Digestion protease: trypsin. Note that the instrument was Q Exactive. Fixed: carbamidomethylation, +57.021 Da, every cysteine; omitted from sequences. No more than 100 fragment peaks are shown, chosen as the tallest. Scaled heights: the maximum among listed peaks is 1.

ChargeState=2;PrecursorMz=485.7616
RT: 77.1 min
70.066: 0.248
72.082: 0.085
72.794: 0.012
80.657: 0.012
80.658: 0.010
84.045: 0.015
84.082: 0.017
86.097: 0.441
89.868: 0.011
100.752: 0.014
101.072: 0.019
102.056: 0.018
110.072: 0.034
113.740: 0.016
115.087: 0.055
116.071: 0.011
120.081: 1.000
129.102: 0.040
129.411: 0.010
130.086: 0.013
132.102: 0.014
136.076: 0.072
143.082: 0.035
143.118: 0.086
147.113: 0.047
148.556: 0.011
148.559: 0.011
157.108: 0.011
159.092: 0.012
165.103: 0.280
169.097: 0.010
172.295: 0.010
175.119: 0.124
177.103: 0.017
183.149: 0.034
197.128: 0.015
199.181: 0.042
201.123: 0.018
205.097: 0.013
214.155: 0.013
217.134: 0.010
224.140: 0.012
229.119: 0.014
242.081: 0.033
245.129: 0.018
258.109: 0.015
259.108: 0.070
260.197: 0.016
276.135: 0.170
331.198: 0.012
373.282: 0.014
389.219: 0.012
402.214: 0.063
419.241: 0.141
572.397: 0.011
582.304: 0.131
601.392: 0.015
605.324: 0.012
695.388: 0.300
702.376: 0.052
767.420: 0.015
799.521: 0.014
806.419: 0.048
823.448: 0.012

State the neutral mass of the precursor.
The value is 969.509 Da, the product of (m/z − 1.00728) and 2.

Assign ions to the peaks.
{"120.081": "immonium F", "86.097": "immonium L/I", "695.388": "y5", "70.066": "immonium P", "276.135": "b2", "419.241": "y3", "582.304": "y4", "175.119": "y1", "136.076": "immonium Y", "259.108": "b2-NH3", "402.214": "y3-NH3", "806.419": "y6-NH3", "101.072": "immonium Q", "245.129": "PF internal", "84.045": "immonium Q-NH3", "389.219": "b3", "823.448": "y6", "157.108": "y1-H2O", "217.134": "PF-CO internal"}

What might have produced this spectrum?
* FQLYPFR, 98%